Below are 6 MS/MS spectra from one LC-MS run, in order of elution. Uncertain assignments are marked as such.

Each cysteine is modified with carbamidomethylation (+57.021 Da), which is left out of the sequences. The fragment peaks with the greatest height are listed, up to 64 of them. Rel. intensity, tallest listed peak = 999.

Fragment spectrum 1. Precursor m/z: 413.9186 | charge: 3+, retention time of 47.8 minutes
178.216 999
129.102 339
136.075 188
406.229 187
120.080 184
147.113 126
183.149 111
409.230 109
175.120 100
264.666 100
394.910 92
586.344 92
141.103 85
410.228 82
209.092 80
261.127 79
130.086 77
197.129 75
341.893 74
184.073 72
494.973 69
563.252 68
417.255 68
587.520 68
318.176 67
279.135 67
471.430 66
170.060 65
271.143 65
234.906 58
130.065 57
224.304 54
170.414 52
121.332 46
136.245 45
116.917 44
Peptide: unknown

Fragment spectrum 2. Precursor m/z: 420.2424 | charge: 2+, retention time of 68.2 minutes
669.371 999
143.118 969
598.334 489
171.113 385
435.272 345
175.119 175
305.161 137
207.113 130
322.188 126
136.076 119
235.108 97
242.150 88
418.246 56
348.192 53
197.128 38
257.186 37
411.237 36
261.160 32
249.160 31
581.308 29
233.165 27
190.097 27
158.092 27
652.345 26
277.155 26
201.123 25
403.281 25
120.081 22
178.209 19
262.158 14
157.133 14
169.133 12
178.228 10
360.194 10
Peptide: not identified

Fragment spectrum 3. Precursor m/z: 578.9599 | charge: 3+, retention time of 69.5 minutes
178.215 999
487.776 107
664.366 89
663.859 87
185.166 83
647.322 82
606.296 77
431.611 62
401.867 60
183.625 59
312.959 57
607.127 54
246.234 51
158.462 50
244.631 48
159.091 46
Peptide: LLEAPGPGPAAAEAEDAR
Reliability: 30%
Peak identities: 606.296: y13(2+)

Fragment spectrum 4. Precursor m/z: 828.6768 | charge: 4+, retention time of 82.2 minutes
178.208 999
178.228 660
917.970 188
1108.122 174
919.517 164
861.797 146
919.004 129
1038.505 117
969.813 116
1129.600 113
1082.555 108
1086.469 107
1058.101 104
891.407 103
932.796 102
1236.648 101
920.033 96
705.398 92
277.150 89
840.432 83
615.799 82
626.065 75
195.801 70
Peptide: unknown

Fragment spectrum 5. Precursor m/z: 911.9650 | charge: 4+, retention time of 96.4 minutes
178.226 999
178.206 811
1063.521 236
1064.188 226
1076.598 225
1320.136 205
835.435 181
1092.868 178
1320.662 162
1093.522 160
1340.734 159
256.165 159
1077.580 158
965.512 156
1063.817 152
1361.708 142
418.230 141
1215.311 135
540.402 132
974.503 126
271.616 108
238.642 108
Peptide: no confident match

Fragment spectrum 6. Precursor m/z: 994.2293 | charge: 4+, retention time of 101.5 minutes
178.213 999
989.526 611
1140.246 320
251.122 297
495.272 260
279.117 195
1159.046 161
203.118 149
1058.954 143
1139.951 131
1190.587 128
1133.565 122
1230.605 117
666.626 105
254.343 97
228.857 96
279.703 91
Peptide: not identified

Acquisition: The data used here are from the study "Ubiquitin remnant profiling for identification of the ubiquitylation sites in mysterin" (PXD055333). The sample was obtained from Homo sapiens. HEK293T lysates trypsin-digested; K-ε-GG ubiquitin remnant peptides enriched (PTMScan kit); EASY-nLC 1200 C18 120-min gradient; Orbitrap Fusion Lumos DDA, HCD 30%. Sample conditions: strain: HEK293T; material: cells; genotype: mysterin wild type overexpression; extract: K-ε-GG ubiquitin remnant peptide enrichment. Protein digestion was performed with trypsin. These are HCD spectra acquired on Orbitrap Fusion Lumos.